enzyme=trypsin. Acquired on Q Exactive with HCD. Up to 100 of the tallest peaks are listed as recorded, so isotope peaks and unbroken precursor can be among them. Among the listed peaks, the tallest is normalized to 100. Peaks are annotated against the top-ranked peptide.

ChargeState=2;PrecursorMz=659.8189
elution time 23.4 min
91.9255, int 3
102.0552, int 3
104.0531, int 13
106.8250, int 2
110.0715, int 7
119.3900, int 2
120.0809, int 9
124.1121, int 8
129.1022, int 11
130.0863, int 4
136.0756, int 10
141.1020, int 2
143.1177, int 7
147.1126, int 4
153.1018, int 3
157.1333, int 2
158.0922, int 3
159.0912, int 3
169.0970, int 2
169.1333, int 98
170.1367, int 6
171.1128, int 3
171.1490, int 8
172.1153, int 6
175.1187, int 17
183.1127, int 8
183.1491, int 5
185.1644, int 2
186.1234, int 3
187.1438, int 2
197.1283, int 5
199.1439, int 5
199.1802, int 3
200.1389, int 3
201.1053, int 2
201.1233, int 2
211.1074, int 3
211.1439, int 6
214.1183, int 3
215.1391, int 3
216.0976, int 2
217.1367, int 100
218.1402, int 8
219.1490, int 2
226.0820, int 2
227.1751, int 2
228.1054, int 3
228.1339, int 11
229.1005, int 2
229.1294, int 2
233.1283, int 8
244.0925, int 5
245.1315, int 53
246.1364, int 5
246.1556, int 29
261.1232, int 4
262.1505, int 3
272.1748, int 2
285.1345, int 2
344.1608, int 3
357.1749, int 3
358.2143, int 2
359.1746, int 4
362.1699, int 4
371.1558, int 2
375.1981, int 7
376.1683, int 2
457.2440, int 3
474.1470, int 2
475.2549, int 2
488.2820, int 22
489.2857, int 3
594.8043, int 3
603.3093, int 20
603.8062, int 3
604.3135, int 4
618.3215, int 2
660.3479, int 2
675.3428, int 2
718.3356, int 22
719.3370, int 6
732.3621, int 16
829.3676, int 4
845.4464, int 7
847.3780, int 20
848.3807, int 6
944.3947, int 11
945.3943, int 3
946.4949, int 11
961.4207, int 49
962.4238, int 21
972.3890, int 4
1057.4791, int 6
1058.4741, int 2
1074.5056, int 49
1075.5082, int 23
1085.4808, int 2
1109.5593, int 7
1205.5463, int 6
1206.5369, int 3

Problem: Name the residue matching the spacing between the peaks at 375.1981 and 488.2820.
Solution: The gap comes to 113.0839. The residue that fits is leucine or isoleucine (L/I), residue mass 113.0841.

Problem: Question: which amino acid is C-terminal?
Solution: Arginine (R).

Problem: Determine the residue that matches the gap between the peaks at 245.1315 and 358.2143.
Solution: For a gap of 113.0828, the match is leucine or isoleucine (L/I), with residue mass 113.0841.

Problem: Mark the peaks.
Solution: 102.0552 = imm(E) | 104.0531 = imm(M) | 158.0922 = y1-NH3+ | 175.1187 = y1+ | 200.1389 = LN-CO internal | 216.0976 = NE-CO internal | 217.1367 = a2+ | 218.1402 = a2+ iso1 | 226.0820 = NE-H2O internal | 228.1339 = LN internal | 229.1294 = y2-NH3+ | 244.0925 = NE internal | 245.1315 = b2+ | 246.1364 = b2+ iso1 | 246.1556 = y2+ | 357.1749 = LNE internal | 358.2143 = b3+ | 359.1746 = MLN internal | 375.1981 = y3+ | 474.1470 = NEDD internal | 488.2820 = y4+ | 489.2857 = y4+ iso1 | 603.3093 = y5+ | 604.3135 = y5+ iso1 | 718.3356 = y6+ | 719.3370 = y6+ iso1 | 829.3676 = y7-H2O+ | 847.3780 = y7+ | 848.3807 = y7+ iso1 | 944.3947 = y8-NH3+ | 945.3943 = y8-NH3+ iso1 | 961.4207 = y8+ | 962.4238 = y8+ iso1 | 1057.4791 = y9-NH3+ | 1058.4741 = y9-NH3+ iso1 | 1074.5056 = y9+ | 1075.5082 = y9+ iso1 | 1205.5463 = y10+

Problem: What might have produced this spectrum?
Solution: LMLNEDDLEAR
Certainty: 99%
Competing matches: none found

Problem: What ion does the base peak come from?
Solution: The signal at m/z 217.1367 corresponds to a2+, namely the first 2 residues (LM), charge 1+, minus CO.

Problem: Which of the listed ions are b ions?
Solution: b2 and b3.